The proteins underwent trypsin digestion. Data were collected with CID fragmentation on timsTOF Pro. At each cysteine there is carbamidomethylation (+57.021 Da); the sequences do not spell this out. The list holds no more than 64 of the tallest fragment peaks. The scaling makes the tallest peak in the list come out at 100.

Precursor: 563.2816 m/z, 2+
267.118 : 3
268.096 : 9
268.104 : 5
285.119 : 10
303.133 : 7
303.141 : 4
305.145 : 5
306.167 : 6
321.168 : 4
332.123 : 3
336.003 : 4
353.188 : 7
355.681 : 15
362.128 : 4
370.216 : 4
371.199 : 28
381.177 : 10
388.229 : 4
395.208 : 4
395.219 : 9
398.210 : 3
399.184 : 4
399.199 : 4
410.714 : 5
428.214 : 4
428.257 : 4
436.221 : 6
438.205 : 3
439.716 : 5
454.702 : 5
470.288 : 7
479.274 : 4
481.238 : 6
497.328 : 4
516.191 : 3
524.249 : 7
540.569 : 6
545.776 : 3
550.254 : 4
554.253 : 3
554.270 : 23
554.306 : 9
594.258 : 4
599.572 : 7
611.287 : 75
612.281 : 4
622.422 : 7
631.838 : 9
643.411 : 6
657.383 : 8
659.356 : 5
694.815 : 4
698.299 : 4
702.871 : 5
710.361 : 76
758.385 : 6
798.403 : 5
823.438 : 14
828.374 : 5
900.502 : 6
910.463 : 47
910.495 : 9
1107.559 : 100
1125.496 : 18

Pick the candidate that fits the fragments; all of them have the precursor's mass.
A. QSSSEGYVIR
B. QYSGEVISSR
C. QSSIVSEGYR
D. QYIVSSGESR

Answer: C
The number of matched b and y ions is 3 for A, 0 for B, 7 for C and 0 for D.

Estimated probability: 99%
Peak annotations: 285.119 = b(3)-H2O+ | 303.133 = b(3)+ | 355.681 = y(6)++ | 395.208 = y(3)+ | 398.210 = b(4)-H2O+ | 524.249 = y(4)+ | 594.258 = y(5)-NH3+ | 611.287 = y(5)+ | 710.361 = y(6)+ | 823.438 = y(7)+ | 910.463 = y(8)+